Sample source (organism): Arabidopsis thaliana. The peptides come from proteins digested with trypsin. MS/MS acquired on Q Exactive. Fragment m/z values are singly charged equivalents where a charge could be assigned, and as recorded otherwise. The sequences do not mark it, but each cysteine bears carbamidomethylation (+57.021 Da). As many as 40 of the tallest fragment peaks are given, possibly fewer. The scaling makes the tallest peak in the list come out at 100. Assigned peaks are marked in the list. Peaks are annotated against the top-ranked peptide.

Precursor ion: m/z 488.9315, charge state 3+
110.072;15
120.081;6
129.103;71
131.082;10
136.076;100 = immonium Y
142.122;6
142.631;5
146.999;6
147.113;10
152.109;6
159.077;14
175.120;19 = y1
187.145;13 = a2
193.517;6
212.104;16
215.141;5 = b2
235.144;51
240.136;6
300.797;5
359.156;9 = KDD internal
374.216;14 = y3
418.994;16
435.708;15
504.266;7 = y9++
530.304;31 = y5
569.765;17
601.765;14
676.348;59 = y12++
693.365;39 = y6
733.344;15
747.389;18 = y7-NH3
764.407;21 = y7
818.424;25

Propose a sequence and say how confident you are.
LTKDDKAYGVAQR (99%)

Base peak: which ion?
m/z 136.076 corresponds to immonium Y, i.e. the immonium ion of tyrosine.

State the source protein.
Small ribosomal subunit protein RACK1z (RACK1A, O24456), residues 45 to 57.

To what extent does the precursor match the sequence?
Error -0.4 ppm vs. calculated m/z 488.9317.